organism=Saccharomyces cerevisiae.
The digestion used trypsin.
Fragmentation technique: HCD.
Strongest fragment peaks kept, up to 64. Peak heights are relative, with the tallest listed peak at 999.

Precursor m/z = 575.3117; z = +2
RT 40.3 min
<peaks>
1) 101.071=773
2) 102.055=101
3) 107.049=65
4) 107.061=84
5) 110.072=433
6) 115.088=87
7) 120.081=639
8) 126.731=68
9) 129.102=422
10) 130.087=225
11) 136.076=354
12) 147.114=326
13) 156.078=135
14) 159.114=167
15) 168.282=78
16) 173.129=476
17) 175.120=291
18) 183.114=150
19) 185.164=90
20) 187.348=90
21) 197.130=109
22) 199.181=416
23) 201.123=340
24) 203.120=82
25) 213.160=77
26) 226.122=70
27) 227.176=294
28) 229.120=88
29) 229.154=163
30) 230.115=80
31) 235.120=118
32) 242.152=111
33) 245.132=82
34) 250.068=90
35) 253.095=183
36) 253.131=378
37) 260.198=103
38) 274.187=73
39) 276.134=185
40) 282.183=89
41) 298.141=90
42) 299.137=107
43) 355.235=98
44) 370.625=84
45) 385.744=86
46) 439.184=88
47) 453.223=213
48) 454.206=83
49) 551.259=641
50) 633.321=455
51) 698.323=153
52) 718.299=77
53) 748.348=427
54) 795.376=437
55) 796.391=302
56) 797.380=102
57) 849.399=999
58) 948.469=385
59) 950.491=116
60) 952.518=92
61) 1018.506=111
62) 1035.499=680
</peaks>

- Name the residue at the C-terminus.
  Histidine, written H.

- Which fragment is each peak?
  101.07 immonium Q
110.07 immonium H
120.08 immonium F
156.08 y(1)
199.18 a(2)
227.18 b(2)
235.12 y(2)-H2O
253.13 y(2)
276.13 y(5) 2+
299.14 internal-PSN
355.24 b(3)
453.22 y(8)-H2O 2+
454.21 y(4)
551.26 y(5)
698.32 y(6)
795.38 y(7)
1018.51 y(9)-H2O

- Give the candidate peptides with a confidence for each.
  {"LLQPFPSNPH": "almost certain, 99%"}

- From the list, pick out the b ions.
  b2 and b3.

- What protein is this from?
  Small ribosomal subunit protein mS45 (MRPS35, P53292), residues 133 to 142.

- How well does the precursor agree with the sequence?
  Error in ppm: +9.6 (calculated m/z 575.3062).